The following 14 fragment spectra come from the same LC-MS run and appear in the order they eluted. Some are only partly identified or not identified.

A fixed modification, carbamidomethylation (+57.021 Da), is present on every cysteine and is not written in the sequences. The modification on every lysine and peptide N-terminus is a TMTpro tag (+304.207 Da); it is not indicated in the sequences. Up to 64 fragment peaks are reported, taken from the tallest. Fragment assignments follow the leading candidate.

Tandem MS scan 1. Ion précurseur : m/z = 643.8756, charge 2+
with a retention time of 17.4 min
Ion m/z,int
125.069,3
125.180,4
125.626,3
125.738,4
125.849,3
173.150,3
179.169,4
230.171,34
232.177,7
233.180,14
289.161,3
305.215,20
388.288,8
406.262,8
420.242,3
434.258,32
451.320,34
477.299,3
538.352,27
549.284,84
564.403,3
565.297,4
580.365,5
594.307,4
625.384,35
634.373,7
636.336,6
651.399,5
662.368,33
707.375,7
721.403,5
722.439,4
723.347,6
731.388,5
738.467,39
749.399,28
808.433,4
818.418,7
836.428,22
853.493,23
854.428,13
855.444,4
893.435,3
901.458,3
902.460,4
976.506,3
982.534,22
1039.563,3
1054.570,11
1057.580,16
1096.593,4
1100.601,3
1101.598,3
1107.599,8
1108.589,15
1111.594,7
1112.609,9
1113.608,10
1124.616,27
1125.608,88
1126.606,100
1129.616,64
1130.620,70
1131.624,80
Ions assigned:
  451.32 y1
  538.35 y2
  625.38 y3
  406.26 b1
  305.22 tag ion
Ranked matches:
1. TQAGSSK - 35%
Measured neutral mass: 1285.737 Da

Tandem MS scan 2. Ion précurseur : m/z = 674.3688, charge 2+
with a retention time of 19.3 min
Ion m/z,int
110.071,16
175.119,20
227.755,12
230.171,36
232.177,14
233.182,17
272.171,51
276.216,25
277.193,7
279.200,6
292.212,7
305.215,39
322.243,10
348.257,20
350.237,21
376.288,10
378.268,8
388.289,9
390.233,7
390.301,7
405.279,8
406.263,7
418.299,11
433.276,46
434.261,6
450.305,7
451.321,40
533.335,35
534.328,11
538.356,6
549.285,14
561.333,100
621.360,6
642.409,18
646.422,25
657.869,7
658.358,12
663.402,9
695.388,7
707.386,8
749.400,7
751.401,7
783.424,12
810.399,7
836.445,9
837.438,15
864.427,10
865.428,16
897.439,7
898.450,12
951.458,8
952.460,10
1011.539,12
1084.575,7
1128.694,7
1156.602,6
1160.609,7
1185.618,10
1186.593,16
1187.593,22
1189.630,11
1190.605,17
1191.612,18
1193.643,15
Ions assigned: none
Ranked matches: no confident match
Measured neutral mass: 1346.723 Da

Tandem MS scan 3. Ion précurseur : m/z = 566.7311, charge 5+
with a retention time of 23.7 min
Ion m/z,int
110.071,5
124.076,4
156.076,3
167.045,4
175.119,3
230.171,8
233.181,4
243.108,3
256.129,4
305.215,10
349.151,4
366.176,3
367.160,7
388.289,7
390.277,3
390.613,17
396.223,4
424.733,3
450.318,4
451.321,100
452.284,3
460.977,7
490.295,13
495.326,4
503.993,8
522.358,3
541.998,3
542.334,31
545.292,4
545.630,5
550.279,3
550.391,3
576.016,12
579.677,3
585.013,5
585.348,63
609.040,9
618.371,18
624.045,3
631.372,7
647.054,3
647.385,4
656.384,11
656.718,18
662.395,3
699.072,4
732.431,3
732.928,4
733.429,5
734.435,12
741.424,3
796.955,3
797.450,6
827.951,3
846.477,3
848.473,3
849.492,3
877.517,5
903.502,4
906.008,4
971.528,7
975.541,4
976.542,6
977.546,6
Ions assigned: none
Ranked matches: not identified
Measured neutral mass: 2828.619 Da

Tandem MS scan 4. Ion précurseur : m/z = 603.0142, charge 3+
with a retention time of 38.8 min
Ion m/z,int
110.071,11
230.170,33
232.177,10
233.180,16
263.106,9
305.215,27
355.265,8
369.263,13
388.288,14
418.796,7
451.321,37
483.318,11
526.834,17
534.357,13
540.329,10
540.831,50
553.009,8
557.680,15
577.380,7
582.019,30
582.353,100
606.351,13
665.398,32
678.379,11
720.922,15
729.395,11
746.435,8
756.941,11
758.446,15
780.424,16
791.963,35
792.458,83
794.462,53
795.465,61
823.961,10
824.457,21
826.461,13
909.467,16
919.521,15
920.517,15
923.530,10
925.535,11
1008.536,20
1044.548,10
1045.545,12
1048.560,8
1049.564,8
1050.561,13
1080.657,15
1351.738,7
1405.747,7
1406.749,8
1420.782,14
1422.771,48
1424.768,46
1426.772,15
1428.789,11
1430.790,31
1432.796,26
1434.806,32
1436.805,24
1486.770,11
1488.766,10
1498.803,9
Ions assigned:
  451.32 y1
  369.26 b1^2
  483.32 b3^2
  1080.66 b4
  540.83 b4^2
Ranked matches:
1. KPMDM(+15.99)EK - 35%
Measured neutral mass: 1806.021 Da

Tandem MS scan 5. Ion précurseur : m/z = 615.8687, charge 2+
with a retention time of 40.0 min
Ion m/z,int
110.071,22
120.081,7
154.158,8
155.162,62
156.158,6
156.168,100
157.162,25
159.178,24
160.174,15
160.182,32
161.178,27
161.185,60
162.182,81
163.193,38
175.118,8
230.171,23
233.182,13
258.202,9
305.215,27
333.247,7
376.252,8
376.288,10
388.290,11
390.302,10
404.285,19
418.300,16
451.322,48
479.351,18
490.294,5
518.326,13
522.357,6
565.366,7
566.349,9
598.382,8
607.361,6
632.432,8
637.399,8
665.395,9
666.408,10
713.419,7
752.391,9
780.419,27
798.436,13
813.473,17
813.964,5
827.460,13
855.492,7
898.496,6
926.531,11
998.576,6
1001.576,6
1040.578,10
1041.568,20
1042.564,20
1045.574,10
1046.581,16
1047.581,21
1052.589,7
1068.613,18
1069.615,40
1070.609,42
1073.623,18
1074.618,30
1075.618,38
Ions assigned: none
Ranked matches: no peptide assigned
Measured neutral mass: 1229.723 Da

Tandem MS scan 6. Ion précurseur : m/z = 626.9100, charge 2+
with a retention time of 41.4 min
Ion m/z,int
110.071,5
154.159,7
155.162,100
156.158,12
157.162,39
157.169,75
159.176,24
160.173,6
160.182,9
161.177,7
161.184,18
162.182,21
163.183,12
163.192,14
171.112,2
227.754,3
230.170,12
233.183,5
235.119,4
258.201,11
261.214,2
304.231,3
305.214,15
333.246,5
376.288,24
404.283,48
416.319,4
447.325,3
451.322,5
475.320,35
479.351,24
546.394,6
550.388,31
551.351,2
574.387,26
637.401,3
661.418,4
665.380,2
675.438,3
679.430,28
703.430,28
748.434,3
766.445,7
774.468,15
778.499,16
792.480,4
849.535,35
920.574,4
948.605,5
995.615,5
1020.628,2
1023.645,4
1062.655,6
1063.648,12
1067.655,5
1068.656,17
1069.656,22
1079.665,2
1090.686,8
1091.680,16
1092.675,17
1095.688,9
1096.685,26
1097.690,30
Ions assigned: none
Ranked matches: not identified
Measured neutral mass: 1251.805 Da

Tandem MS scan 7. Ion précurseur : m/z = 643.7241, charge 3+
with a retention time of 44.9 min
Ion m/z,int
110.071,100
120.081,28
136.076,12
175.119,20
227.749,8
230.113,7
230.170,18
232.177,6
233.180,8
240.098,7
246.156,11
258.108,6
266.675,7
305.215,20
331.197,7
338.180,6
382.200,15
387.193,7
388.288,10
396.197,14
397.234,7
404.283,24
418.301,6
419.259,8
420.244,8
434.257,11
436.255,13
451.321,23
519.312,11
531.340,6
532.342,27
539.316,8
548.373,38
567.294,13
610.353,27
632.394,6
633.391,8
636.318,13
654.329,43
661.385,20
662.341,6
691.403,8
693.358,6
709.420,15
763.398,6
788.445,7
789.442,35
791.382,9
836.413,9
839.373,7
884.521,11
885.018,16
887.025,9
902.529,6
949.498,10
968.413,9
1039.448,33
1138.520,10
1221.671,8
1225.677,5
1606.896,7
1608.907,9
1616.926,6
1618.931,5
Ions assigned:
  451.32 y1
  548.37 y2
  434.26 b1
  836.41 b4
  949.50 b5
  691.40 b6^2
  305.22 tag ion
Ranked matches:
1. ELCELKPK - 70%
Measured neutral mass: 1928.150 Da

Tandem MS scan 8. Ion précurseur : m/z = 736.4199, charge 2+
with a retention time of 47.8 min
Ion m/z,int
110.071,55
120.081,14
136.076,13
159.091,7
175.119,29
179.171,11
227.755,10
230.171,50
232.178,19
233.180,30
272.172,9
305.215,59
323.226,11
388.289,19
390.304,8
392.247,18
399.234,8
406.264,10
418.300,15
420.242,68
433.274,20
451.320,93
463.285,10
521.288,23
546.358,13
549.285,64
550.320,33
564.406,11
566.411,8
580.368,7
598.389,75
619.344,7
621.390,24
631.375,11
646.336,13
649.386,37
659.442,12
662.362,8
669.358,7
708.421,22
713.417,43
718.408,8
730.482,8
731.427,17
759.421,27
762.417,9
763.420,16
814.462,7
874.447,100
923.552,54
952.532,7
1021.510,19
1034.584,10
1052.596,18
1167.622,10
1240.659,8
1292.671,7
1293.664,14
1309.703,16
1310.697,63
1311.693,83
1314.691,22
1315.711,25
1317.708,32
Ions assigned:
  451.32 y1
  598.39 y2
  713.42 y3
  1052.60 y6
  420.24 b1
  646.34 b3
  759.42 b4
  874.45 b5
  1021.51 b6
  1034.58 y6-H2O
  392.25 a1
  731.43 a4
  120.08 imm. F
  305.22 tag ion
Ranked matches:
1. DPEIDFK - 35%
2. DEPIDFK - 30%
The order of two neighbouring residues is in doubt.
Measured neutral mass: 1470.825 Da

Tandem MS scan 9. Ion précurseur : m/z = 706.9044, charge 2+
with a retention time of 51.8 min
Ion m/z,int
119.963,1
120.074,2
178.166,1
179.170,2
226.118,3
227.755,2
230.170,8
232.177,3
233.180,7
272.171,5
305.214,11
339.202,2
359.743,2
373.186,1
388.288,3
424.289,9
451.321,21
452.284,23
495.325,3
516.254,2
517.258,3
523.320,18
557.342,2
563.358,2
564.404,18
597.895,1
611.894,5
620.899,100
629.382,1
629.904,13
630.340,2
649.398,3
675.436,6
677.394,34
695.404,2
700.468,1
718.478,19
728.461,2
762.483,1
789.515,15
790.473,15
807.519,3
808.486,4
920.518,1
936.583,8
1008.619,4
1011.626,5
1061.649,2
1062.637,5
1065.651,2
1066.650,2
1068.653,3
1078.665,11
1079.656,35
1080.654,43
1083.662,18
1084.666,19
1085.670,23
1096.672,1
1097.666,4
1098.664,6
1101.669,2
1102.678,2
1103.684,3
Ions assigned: none
Ranked matches: unknown
Measured neutral mass: 1411.794 Da

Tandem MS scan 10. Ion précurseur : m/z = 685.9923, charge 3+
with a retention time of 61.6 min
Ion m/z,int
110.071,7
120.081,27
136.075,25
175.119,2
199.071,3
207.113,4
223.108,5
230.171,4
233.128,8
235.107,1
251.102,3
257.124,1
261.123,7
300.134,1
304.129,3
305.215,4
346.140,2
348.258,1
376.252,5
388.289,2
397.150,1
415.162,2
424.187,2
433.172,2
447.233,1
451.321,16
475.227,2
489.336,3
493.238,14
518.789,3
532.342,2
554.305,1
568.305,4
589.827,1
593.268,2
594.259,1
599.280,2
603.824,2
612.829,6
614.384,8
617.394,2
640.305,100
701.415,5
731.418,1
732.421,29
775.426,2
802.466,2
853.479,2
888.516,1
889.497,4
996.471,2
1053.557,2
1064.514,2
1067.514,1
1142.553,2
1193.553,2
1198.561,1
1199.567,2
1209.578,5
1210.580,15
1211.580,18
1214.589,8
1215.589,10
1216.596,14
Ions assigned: none
Ranked matches: unknown
Measured neutral mass: 2054.955 Da

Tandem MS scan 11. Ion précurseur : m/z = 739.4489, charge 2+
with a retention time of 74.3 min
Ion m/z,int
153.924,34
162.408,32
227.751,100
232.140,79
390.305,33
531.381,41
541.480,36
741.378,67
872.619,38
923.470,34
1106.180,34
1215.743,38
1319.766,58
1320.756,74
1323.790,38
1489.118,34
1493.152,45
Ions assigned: none
Ranked matches: unidentified
Measured neutral mass: 1476.883 Da

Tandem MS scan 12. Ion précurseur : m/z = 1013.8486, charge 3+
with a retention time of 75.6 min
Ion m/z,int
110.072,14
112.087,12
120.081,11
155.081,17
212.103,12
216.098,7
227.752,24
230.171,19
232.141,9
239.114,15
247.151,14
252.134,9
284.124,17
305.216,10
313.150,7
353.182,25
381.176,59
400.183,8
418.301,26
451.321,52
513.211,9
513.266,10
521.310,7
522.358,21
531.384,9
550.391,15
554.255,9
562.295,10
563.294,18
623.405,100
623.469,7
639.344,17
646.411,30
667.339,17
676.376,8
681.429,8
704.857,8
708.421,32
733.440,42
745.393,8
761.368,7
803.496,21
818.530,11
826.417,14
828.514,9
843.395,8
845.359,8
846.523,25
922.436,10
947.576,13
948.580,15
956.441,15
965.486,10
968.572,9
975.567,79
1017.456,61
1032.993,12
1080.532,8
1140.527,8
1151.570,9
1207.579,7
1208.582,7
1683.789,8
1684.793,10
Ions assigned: none
Ranked matches: no peptide assigned
Measured neutral mass: 3038.524 Da

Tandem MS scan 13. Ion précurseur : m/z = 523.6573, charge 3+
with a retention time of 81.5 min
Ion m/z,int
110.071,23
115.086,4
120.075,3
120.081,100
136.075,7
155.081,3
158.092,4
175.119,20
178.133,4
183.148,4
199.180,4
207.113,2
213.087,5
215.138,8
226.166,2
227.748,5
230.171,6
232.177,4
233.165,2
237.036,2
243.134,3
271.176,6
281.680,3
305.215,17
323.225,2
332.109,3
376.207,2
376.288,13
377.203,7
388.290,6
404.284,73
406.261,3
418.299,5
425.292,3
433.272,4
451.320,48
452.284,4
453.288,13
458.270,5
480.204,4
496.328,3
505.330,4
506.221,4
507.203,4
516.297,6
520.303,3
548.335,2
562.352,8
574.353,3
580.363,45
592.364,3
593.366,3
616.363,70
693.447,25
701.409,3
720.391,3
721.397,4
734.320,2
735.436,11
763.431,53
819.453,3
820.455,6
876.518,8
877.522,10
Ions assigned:
  451.32 y1
  226.17 y1^2
  580.36 y2
  693.45 y3
  404.28 b1
  616.36 b3
  763.43 b4
  876.52 b5
  562.35 y2-H2O
  281.68 y2-H2O^2
  376.29 a1
  735.44 a4
  213.09 internal PD
  215.14 internal LE-CO
  243.13 internal LE
  120.08 imm. F
  305.22 tag ion
Ranked matches:
1. VPDFILEK - 85%
Precursor mass error: +1.9 ppm | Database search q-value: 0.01 | Taxon: Homo sapiens | Measured neutral mass: 1567.950 Da

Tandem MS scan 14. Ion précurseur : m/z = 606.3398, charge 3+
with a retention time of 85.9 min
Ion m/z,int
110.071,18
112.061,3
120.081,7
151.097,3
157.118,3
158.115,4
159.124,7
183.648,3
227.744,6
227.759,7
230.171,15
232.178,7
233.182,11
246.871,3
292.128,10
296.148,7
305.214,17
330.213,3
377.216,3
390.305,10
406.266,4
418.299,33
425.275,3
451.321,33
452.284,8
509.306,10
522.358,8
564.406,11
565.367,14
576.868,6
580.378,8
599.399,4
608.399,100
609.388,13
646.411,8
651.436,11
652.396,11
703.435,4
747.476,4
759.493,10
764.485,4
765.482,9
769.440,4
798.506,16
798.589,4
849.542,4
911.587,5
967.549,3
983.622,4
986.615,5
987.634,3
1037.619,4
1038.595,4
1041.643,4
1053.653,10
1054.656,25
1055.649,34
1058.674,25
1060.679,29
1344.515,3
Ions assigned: none
Ranked matches: unidentified
Measured neutral mass: 1815.998 Da

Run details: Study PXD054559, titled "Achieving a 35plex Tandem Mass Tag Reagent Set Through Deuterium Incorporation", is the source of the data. The material is from Homo sapiens. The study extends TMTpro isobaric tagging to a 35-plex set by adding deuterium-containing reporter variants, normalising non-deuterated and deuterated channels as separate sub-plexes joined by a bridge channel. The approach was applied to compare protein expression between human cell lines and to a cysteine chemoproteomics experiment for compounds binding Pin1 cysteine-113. Sample details: material: cells. Enzymatic digestion was performed using trypsin. Method used for fragmentation: HCD.